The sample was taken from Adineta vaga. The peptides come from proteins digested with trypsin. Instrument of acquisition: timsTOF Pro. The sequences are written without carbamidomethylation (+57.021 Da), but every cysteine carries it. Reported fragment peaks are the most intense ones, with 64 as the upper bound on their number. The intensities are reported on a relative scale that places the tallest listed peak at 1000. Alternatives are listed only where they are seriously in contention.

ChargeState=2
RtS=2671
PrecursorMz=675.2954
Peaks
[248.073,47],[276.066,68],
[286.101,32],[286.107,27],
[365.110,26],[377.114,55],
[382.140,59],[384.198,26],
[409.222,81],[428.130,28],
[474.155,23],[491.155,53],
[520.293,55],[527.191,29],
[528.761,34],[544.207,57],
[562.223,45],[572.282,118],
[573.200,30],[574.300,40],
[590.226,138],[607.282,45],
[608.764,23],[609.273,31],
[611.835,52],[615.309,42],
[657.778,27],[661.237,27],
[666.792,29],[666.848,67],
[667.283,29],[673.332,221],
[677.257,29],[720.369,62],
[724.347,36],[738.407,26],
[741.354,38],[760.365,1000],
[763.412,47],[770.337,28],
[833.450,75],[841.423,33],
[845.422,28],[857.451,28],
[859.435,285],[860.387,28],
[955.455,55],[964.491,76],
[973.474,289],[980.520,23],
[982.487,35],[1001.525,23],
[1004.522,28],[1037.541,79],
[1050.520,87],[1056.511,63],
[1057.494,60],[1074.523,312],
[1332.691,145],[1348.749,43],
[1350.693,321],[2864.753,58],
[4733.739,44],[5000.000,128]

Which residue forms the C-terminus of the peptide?
Arginine, symbol R.

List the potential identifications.
DCTNVSTYFSR - 99%

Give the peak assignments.
  409.222 y3
  572.282 y4
  673.332 y5
  760.365 y6
  859.435 y7
  973.474 y8
  1074.523 y9
  276.066 b2
  377.114 b3
  491.155 b4
  590.226 b5
  677.257 b6
  841.423 y7-H2O
  955.455 y8-H2O
  1056.511 y9-H2O
  1057.494 y9-NH3
  528.761 y9-H2O++
  609.273 y10-NH3++
  573.200 b5-NH3
  248.073 a2
  666.792 precursor-NH3++

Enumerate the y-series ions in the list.
y3, y4, y5, y6, y7, y8 and y9.

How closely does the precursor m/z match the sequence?
Against the calculated m/z of 675.2932, the error is +3.3 ppm.

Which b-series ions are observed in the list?
b2, b3, b4, b5 and b6.